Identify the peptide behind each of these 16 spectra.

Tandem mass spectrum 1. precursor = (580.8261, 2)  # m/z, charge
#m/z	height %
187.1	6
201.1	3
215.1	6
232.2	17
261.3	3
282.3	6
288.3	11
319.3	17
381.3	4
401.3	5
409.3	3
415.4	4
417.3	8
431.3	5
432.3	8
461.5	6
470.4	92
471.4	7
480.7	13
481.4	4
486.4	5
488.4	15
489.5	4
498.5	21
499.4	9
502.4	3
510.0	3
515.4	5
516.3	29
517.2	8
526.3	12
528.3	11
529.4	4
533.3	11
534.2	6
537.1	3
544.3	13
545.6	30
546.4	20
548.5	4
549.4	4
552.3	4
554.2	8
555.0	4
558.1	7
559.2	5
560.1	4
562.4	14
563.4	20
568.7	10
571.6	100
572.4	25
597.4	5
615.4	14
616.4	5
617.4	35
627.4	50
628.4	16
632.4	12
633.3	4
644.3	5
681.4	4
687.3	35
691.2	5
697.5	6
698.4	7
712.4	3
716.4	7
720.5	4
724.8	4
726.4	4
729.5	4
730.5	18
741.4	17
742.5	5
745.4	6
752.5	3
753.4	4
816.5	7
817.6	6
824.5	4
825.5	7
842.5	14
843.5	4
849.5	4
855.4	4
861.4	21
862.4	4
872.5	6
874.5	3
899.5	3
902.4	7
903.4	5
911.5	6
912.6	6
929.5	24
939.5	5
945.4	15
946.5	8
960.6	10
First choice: VTVMLANISGR, probability 0.99
Modified residues: none
Matched intensity: 38%
Identified fragments: 201.1 is b2, 215.1 is y2-NH3, 232.2 is y2, 282.3 is b3-H2O, 319.3 is y3, 432.3 is y4, 516.3 is a5, 526.3 is b5-H2O, 528.3 is y5-H2O, 544.3 is b5, 546.4 is y5, 571.6 is precursor-H2O^2, 597.4 is b6-H2O, 615.4 is b6, 616.4 is b6 M+1, 617.4 is y6, 729.5 is b7, 730.5 is y7, 824.5 is b8-H2O, 825.5 is b8-NH3, 842.5 is b8, 861.4 is y8, 862.4 is y8 M+1, 911.5 is b9-H2O, 929.5 is b9, 960.6 is y9

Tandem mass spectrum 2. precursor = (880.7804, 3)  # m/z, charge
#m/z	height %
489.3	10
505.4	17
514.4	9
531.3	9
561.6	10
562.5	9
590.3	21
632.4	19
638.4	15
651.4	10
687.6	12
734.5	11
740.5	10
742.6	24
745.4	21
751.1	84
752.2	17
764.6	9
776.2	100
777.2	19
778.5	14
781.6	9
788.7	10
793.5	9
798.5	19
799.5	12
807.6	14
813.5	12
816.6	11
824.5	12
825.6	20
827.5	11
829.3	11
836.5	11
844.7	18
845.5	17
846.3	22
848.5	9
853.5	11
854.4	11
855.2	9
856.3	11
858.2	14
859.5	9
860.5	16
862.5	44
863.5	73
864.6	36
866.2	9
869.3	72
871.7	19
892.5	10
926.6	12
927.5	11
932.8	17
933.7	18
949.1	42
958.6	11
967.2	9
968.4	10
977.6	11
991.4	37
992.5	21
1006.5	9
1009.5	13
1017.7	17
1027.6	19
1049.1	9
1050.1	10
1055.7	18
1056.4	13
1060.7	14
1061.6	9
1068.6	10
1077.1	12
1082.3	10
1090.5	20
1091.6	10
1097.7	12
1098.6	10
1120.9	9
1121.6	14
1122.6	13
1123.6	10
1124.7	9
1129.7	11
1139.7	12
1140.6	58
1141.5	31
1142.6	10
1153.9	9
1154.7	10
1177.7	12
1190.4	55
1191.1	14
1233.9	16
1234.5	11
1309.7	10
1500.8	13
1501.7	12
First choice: WPQAMAIQTLPQNAVQSWTNLSR, probability 0.99
Modified residues: none
Matched intensity: 40%
Identified fragments: 489.3 is y4, 590.3 is y5, 638.4 is y11^2, 740.5 is b13^2, 751.1 is y13^2, 776.2 is b14^2, 798.5 is b7 or y14-H2O^2, 807.6 is y14^2, 825.6 is b15^2, 858.2 is y15^2, 863.5 is y7, 864.6 is y7 M+1, 991.4 is y8, 992.5 is y8 M+1, 1009.5 is b9-H2O, 1090.5 is y9, 1091.6 is y9 M+1, 1140.6 is b10, 1141.5 is b10 M+1, 1190.4 is b21^2, 1233.9 is b22^2, 1500.8 is y13, 1501.7 is y13 M+1

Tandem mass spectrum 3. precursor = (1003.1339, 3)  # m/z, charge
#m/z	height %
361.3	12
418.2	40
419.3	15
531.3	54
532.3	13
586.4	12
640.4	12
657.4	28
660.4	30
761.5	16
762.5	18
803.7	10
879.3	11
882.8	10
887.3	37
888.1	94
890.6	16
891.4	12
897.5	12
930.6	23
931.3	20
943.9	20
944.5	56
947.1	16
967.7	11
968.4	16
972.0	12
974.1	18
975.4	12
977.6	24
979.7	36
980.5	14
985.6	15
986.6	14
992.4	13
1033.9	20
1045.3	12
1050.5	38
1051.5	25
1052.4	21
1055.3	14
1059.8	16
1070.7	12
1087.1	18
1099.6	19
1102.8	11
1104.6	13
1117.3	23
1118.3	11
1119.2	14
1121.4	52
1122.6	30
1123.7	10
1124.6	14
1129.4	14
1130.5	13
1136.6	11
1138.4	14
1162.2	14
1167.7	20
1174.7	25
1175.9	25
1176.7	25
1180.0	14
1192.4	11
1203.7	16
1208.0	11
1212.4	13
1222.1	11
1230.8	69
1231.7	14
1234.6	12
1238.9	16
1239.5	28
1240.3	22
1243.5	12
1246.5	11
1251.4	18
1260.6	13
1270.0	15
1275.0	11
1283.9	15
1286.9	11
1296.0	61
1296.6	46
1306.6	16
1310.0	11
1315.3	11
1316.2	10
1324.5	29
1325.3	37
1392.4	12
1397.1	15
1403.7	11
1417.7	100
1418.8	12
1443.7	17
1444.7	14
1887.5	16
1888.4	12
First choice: VSGNLDAPEGGFDAIMQAIAC(cam)ETEIGWR, probability 0.90
Modified residues: carbamidomethylation on C21
Matched intensity: 33%
Identified fragments: 361.3 is y2, 418.2 is y3, 419.3 is y3 M+1, 531.3 is y4, 532.3 is y4 M+1, 586.4 is b6, 640.4 is b7-NH3, 657.4 is b7, 660.4 is y5, 761.5 is y6, 887.3 is b18^2, 890.6 is y7, 891.4 is y7 M+1, 979.7 is b20^2, 1050.5 is y8, 1051.5 is y8 M+1, 1059.8 is b21^2, 1121.4 is y9, 1122.6 is y9 M+1, 1174.7 is b23^2, 1234.6 is y10, 1239.5 is b24^2, 1296.0 is b25^2, 1315.3 is b26-H2O^2, 1324.5 is b26^2, 1443.7 is b15, 1444.7 is b15 M+1

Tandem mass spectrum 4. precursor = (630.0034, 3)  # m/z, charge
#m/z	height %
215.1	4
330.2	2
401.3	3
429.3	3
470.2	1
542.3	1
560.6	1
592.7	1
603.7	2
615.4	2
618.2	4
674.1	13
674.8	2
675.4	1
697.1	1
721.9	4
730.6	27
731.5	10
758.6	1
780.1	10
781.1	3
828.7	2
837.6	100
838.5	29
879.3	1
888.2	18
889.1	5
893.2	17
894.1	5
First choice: LTDVINLYLELMSAHR, probability 0.90
Modified residues: none
Matched intensity: 65%
Identified fragments: 215.1 is b2, 401.3 is a4, 429.3 is b4, 542.3 is b5, 674.1 is y11^2, 730.6 is y12^2, 780.1 is y13^2, 837.6 is y14^2, 888.2 is y15^2

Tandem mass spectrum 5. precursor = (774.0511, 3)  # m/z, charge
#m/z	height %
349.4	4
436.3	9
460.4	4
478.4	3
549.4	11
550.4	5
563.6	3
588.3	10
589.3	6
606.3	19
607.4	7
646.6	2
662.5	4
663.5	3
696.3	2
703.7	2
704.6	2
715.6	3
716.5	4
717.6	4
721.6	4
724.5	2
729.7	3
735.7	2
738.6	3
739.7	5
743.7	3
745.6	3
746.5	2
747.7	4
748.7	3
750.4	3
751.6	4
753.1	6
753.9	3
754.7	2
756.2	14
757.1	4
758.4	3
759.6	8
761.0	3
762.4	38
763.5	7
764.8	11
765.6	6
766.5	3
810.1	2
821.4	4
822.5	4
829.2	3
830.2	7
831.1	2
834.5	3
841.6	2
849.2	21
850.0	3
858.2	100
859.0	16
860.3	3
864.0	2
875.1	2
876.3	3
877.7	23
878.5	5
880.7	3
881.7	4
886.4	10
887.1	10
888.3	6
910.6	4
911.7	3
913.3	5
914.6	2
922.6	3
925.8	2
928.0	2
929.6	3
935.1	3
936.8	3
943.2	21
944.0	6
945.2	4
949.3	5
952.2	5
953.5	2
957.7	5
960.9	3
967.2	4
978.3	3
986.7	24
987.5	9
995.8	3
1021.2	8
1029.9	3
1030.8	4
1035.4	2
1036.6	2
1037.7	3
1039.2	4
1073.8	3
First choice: ATAYAQPPLDSQQDATLISSSR, probability 0.99
Modified residues: none
Matched intensity: 43%
Identified fragments: 436.3 is y4, 478.4 is b5, 549.4 is y5, 550.4 is y5 M+1, 588.3 is b6-H2O, 606.3 is b6, 607.4 is b6 M+1, 662.5 is y6, 834.5 is y8, 849.2 is y16-H2O^2, 858.2 is y16^2, 877.7 is b17-H2O^2, 886.4 is b17^2, 943.2 is b18^2, 986.7 is b19^2, 1021.2 is b20-H2O^2

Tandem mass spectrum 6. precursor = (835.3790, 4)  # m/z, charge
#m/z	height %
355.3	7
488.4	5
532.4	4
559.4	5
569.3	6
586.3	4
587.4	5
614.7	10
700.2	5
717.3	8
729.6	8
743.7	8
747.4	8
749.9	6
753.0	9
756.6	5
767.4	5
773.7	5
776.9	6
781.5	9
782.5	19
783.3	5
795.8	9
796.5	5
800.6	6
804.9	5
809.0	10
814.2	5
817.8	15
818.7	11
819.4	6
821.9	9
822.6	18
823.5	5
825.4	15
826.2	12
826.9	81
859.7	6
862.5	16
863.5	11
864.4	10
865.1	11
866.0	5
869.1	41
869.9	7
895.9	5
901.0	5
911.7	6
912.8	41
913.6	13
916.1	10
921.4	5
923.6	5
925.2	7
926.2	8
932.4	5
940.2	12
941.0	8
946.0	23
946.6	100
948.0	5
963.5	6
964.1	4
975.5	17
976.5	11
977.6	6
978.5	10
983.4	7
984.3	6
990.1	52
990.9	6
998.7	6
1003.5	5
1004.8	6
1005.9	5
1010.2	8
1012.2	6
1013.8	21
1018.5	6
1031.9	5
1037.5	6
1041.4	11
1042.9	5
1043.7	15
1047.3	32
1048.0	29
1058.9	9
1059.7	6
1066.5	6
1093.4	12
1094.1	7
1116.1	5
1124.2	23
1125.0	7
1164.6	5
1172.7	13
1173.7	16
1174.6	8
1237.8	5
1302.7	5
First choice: QATAMTMMESATEDIHSSLNDVIDSQTHFK, probability 0.99
Modified residues: none
Matched intensity: 31%
Identified fragments: 532.4 is y4, 614.7 is y16^3, 717.3 is b7-H2O, 729.6 is y19^3, 747.4 is y6, 825.4 is y22^3, 862.5 is y7, 863.5 is y7 M+1, 869.1 is y23^3, 912.8 is y24^3, 975.5 is y8, 976.5 is y8 M+1, 978.5 is y17^2, 990.1 is y26^3, 1013.8 is y27^3, 1018.5 is b19^2, 1047.3 is y28^3, 1093.4 is y19^2, 1172.7 is y21^2, 1173.7 is b22-H2O^2, 1302.7 is y23^2

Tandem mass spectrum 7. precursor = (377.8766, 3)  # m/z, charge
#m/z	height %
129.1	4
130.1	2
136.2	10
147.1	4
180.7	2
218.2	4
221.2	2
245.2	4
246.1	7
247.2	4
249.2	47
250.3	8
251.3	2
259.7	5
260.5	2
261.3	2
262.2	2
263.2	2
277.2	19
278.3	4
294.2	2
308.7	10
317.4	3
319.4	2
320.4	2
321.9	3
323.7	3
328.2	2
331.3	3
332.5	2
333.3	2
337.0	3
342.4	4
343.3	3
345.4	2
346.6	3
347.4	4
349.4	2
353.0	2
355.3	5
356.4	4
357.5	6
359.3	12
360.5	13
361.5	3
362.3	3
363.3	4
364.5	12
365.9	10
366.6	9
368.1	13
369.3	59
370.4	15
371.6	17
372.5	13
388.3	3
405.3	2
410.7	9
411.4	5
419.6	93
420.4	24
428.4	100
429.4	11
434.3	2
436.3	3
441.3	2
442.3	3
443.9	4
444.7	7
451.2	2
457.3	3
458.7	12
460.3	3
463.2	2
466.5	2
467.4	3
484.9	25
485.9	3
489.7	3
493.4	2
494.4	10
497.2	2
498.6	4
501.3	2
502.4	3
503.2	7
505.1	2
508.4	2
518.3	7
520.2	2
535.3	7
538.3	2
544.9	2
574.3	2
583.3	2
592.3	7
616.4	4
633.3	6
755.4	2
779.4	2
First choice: YIQTQHLTK, probability 0.98
Modified residues: none
Matched intensity: 29%
Identified fragments: 136.2 is immonium Y, 147.1 is y1, 249.2 is a2, 277.2 is b2, 308.7 is b5-H2O^2, 364.5 is y6^2, 405.3 is b3, 428.4 is y7^2, 484.9 is y8^2

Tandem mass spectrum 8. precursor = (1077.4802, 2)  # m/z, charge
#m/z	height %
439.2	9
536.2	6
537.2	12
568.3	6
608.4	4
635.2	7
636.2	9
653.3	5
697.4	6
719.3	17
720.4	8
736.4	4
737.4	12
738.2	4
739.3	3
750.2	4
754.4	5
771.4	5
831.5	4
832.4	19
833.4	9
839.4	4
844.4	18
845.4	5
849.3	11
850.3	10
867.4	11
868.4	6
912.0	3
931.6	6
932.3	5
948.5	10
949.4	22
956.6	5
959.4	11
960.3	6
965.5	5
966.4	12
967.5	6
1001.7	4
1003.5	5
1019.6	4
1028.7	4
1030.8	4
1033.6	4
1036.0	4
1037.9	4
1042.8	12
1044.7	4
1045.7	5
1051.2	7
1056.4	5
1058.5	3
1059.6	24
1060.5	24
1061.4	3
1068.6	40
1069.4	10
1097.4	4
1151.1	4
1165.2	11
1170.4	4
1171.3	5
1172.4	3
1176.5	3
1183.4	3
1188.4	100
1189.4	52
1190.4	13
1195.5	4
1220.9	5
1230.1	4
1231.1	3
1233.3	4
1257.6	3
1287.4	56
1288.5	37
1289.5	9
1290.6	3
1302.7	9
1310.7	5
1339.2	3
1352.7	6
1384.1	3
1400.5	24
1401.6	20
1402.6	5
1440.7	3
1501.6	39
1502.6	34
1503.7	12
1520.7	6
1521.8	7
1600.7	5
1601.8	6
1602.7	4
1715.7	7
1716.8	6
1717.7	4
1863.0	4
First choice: QYFDVTLVNDDFEETYR, probability 0.90
Modified residues: none
Matched intensity: 59%
Identified fragments: 439.2 is y3 or b3, 536.2 is b4-H2O, 537.2 is b4-NH3, 568.3 is y4, 635.2 is b5-H2O, 636.2 is b5-NH3, 653.3 is b5, 697.4 is y5, 754.4 is b6, 839.4 is a7, 844.4 is y6, 845.4 is y6 M+1, 849.3 is b7-H2O or y14-H2O^2, 867.4 is b7, 868.4 is b7 M+1, 948.5 is b8-H2O, 949.4 is b8-NH3, 959.4 is y7, 960.3 is y7 M+1, 966.4 is b8, 967.5 is b8 M+1, 1068.6 is precursor-H2O^2, 1170.4 is y9-H2O, 1171.3 is y9-NH3, 1172.4 is y9-NH3 M+1, 1188.4 is y9, 1189.4 is y9 M+1, 1195.5 is b10, 1287.4 is y10, 1288.5 is y10 M+1, 1400.5 is y11, 1401.6 is y11 M+1, 1501.6 is y12, 1502.6 is y12 M+1, 1600.7 is y13

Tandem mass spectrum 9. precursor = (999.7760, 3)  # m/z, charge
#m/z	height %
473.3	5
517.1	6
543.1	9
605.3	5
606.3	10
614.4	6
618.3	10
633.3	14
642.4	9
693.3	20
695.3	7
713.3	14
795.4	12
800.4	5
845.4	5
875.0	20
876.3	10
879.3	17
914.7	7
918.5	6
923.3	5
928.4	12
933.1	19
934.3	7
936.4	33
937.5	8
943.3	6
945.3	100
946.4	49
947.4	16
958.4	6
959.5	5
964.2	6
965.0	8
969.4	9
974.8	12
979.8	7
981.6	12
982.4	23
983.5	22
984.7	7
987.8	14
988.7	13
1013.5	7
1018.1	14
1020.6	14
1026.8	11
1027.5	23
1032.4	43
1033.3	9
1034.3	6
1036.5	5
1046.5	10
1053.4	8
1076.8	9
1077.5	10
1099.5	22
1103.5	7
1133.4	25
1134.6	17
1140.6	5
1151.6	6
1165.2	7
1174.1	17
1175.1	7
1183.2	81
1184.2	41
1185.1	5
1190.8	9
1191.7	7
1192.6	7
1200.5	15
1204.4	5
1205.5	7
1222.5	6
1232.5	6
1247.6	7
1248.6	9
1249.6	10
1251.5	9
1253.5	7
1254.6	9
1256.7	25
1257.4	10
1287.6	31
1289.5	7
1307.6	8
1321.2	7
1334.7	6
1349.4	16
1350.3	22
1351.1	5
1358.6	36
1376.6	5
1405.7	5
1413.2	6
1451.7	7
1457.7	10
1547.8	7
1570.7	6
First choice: GIEGEFPDIKYPAESC(cam)ATSPDDTNNNR, probability 0.99
Modified residues: carbamidomethylation on C16
Matched intensity: 40%
Identified fragments: 618.3 is y5, 633.3 is b6, 845.4 is b8, 875.0 is y16^2, 928.4 is y8-NH3, 933.1 is b17^2, 945.3 is y8, 946.4 is y8 M+1, 958.4 is b9, 1018.1 is b19-H2O^2, 1020.6 is y18^2, 1026.8 is b19^2, 1032.4 is y9, 1033.3 is y9 M+1, 1077.5 is y19^2, 1133.4 is y10, 1174.1 is y21-H2O^2, 1183.2 is y21^2, 1190.8 is b22^2, 1204.4 is y11, 1249.6 is b11, 1256.7 is y22^2, 1321.2 is y23^2, 1349.4 is y24^2, 1451.7 is y13

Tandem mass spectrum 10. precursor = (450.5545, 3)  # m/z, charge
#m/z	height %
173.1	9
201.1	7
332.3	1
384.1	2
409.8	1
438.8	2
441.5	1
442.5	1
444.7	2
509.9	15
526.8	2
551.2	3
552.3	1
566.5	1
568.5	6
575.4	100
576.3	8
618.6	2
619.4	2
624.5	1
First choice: SLMLSSHNFGEK, probability 0.90
Modified residues: none
Matched intensity: 78%
Identified fragments: 173.1 is a2, 201.1 is b2, 509.9 is y9^2, 575.4 is y10^2

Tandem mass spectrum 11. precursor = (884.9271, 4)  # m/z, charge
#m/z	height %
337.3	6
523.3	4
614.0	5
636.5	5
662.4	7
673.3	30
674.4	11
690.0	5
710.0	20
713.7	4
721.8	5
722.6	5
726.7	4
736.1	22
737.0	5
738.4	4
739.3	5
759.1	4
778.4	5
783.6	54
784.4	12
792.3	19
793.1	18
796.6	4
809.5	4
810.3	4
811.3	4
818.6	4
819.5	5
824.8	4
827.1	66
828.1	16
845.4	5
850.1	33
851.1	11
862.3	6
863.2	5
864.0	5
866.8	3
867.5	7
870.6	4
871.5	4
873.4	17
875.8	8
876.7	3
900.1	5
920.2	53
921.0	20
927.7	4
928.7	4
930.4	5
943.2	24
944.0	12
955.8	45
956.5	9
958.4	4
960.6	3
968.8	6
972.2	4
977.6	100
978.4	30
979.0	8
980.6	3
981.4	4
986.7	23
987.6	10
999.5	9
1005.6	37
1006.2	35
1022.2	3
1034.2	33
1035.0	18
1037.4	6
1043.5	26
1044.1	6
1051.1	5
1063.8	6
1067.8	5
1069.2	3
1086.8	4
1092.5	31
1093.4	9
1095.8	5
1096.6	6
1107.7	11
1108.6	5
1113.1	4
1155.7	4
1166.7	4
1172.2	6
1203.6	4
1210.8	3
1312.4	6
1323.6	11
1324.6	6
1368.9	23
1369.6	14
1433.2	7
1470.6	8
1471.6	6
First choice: DFFLGELEDKEFIDWSFFEDLLKPSGQER, probability 0.99
Modified residues: none
Matched intensity: 57%
Identified fragments: 523.3 is b4, 673.3 is y6, 674.4 is y6 M+1, 710.0 is y12^2, 736.1 is b12^2, 783.6 is y13^2, 792.3 is b13^2, 827.1 is y14^2, 850.1 is b14^2, 920.2 is y15^2, 943.2 is b15^2, 955.8 is b23^3, 977.6 is y16^2, 986.7 is b16^2 or y24^3, 1005.6 is y25^3, 1034.2 is y17^2, 1043.5 is y26^3, 1092.5 is y27^3, 1107.7 is y18^2, 1172.2 is y19^2, 1323.6 is b11, 1324.6 is b11 M+1, 1368.9 is b22^2, 1470.6 is b12, 1471.6 is b12 M+1

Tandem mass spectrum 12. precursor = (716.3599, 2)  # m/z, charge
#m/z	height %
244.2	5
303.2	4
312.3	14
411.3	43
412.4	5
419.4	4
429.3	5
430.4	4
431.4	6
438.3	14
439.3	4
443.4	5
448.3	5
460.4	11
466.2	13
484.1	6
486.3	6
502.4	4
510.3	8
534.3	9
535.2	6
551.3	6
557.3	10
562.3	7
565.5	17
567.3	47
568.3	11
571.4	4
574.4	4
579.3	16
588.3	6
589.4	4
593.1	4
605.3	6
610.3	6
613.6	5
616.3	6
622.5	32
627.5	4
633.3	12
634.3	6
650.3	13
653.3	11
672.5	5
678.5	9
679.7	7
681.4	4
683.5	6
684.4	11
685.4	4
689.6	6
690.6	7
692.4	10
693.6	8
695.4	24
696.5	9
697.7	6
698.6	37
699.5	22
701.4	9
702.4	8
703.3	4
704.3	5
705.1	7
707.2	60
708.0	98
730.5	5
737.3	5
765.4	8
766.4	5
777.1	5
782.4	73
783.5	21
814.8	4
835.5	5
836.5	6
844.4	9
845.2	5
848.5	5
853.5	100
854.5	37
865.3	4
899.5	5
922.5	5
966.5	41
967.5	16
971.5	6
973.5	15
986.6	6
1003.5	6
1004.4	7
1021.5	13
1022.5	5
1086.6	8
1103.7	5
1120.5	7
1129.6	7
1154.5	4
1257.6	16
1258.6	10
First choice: GMNYLASQGVVHR, probability 0.99
Modified residues: none
Matched intensity: 60%
Identified fragments: 303.2 is b3, 312.3 is y2, 411.3 is y3, 412.4 is y3 M+1, 438.3 is a4, 448.3 is b4-H2O, 466.2 is b4, 510.3 is y4, 551.3 is a5, 562.3 is b5-NH3, 565.5 is y10^2, 567.3 is y5, 568.3 is y5 M+1, 579.3 is b5, 622.5 is y11^2, 633.3 is b6-NH3, 634.3 is b6-NH3 M+1, 650.3 is b6, 695.4 is y6, 696.5 is y6 M+1, 707.2 is precursor-H2O^2, 737.3 is b7, 765.4 is y7-NH3, 766.4 is y7-NH3 M+1, 782.4 is y7, 783.5 is y7 M+1, 835.5 is y8-H2O, 836.5 is y8-NH3, 853.5 is y8, 854.5 is y8 M+1, 922.5 is b9, 966.5 is y9, 967.5 is y9 M+1, 1003.5 is b10-H2O, 1004.4 is b10-NH3, 1021.5 is b10, 1022.5 is b10 M+1, 1120.5 is b11, 1129.6 is y10, 1257.6 is b12, 1258.6 is b12 M+1

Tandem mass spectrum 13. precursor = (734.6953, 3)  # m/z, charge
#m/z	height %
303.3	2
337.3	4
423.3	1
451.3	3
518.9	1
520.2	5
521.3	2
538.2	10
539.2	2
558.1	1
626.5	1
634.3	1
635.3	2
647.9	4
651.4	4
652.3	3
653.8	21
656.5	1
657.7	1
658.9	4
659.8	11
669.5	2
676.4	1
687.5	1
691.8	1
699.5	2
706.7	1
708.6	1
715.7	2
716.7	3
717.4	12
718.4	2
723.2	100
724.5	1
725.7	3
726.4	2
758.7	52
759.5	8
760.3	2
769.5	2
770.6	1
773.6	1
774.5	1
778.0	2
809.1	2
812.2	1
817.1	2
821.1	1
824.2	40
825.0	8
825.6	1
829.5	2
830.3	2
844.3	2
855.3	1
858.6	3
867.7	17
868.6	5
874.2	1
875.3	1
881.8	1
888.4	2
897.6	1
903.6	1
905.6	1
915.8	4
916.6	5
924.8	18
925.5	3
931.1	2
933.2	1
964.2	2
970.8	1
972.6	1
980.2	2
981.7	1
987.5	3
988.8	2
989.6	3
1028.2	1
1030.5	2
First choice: EPQNSMPDVVIWMISGDKR, probability 0.90
Modified residues: none
Matched intensity: 36%
Identified fragments: 303.3 is y2, 337.3 is b3-H2O, 451.3 is b4-H2O, 538.2 is b5-H2O, 659.8 is y17^3, 758.7 is y13^2, 824.2 is y14^2, 867.7 is y15^2, 924.8 is y16^2

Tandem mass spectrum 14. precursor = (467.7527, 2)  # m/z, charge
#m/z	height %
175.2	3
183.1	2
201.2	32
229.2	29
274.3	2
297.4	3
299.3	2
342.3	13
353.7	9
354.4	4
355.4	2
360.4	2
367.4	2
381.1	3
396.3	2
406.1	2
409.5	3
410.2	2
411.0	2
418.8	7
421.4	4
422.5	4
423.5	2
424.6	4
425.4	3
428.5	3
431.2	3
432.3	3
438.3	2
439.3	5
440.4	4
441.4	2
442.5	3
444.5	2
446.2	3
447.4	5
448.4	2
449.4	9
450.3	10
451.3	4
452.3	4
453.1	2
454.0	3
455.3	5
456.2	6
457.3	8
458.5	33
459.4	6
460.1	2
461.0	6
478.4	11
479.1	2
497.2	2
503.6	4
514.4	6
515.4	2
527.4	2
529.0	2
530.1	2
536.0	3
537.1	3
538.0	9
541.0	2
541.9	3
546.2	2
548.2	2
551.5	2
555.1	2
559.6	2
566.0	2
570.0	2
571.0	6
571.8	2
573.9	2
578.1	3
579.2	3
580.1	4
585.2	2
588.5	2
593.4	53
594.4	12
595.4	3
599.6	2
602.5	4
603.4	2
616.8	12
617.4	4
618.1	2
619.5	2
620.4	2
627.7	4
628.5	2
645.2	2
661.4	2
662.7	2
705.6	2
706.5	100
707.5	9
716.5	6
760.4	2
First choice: DIIDGFVR, probability 0.99
Modified residues: none
Matched intensity: 57%
Identified fragments: 175.2 is y1, 201.2 is a2, 229.2 is b2, 274.3 is y2, 342.3 is b3, 353.7 is y6^2, 421.4 is y3, 439.3 is b4-H2O, 457.3 is b4, 458.5 is precursor-H2O^2, 478.4 is y4, 514.4 is b5, 515.4 is b5 M+1, 593.4 is y5, 594.4 is y5 M+1, 706.5 is y6, 707.5 is y6 M+1, 760.4 is b7

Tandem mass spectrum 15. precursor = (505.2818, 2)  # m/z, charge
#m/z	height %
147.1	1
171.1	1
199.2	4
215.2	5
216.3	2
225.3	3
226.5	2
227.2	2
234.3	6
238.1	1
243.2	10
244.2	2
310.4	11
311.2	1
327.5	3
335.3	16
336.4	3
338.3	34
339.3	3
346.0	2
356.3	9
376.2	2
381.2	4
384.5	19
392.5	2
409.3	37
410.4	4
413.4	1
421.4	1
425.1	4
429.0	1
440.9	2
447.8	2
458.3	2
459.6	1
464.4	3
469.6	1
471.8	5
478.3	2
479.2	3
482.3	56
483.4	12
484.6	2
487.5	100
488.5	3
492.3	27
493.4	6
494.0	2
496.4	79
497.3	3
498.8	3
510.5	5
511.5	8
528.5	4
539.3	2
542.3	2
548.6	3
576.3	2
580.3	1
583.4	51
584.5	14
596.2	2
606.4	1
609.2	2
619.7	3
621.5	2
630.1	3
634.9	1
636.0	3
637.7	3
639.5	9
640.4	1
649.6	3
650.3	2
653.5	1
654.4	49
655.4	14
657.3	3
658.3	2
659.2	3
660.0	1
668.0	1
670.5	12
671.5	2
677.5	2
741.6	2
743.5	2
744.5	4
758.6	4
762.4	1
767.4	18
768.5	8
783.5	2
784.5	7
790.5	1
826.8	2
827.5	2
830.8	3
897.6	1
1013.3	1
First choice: ELIATFTSK, probability 0.99
Modified residues: none
Matched intensity: 58%
Identified fragments: 215.2 is a2, 225.3 is b2-H2O, 234.3 is y2, 243.2 is b2, 335.3 is y3, 338.3 is b3-H2O, 356.3 is b3, 384.5 is y7^2, 409.3 is b4-H2O, 410.4 is b4-H2O M+1, 440.9 is y8^2, 464.4 is y4-H2O, 482.3 is y4, 483.4 is y4 M+1, 496.4 is precursor-H2O^2, 583.4 is y5, 584.5 is y5 M+1, 654.4 is y6, 655.4 is y6 M+1, 657.3 is b6-H2O, 658.3 is b6-H2O M+1, 767.4 is y7, 768.5 is y7 M+1

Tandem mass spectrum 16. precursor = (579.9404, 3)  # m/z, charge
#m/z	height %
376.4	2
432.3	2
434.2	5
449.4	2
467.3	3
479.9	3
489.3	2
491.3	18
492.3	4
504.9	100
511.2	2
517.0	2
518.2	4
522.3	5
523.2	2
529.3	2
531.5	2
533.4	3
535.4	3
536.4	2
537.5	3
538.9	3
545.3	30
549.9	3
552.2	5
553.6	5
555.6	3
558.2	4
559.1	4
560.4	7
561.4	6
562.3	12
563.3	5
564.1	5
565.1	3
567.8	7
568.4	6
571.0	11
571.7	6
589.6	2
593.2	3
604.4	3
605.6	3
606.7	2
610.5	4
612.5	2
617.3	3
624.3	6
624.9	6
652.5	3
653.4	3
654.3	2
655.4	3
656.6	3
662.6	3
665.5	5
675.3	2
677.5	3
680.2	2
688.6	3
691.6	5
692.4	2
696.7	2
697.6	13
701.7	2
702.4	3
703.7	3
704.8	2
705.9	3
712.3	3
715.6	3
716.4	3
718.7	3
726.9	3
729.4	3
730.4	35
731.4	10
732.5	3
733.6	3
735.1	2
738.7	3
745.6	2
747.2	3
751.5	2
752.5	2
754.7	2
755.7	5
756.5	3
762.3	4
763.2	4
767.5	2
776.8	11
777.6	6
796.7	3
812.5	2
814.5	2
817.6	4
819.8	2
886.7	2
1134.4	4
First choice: ALEDMGIPC(cam)FLGGMAR, probability 0.99
Modified residues: carbamidomethylation on C9
Matched intensity: 34%
Identified fragments: 434.2 is y4, 491.3 is y5, 492.3 is y5 M+1, 504.9 is y9^2, 604.4 is y6, 617.3 is b6, 730.4 is b7, 731.4 is b7 M+1, 751.5 is y7, 1134.4 is b10

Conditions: The sample material stems from Magallana gigas. Protein digestion was performed with trypsin. Fragments were measured at unit resolution, so match them within 0.5 m/z.